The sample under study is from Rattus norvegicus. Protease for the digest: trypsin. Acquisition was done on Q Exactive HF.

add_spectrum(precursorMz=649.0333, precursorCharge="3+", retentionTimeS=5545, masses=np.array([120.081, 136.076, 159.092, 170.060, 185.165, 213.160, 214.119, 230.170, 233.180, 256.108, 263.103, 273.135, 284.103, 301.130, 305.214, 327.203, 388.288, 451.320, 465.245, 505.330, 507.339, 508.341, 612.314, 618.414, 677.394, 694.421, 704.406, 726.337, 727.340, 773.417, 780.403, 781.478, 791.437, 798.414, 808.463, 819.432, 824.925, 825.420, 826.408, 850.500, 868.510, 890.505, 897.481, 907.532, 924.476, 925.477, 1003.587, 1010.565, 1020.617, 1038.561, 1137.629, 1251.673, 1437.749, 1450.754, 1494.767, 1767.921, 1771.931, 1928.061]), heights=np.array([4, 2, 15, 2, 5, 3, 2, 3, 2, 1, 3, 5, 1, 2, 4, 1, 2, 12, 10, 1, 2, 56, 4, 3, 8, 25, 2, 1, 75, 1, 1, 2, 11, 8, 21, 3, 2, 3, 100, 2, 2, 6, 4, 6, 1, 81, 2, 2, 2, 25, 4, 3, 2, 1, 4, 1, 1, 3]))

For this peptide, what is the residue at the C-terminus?
It is lysine (K).

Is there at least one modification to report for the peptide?
Yes. Modification(s): a TMTpro tag on the N-terminus, carbamidomethylation on C1 and a TMTpro tag on K11.

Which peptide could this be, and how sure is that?
  [+304.2071]-C[+57.0215]FDVVLVNWGK[+304.2071] (prob. 0.99)

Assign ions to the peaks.
imm F (120.081), imm W (159.092), int. VL-CO (185.165), int. VL (213.160), int. VN (214.119), int. FD (263.103), int. NW-CO (273.135), int. NW (301.130), tag ion (305.214), int. LVN (327.203), y1 (451.320), b1 (465.245), y2 (508.341), b2 (612.314), y3-NH3 (677.394), y3 (694.421), b3 (727.340), y4-NH3 (791.437), a4 (798.414), y4 (808.463), b4 (826.408), y5-NH3 (890.505), a5 (897.481), y5 (907.532), b5 (925.477), y6-NH3 (1003.587), a6 (1010.565), y6 (1020.617), b6 (1038.561), b7 (1137.629), b8 (1251.673), b9 (1437.749), b10 (1494.767)

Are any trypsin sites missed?
Zero.

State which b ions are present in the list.
b1, b2, b3, b4, b5, b6, b7, b8, b9 and b10.

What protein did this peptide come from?
Katanin p80 WD40 repeat-containing subunit B1 (Katnb1, A0A0G2JX20), residues 264 to 274.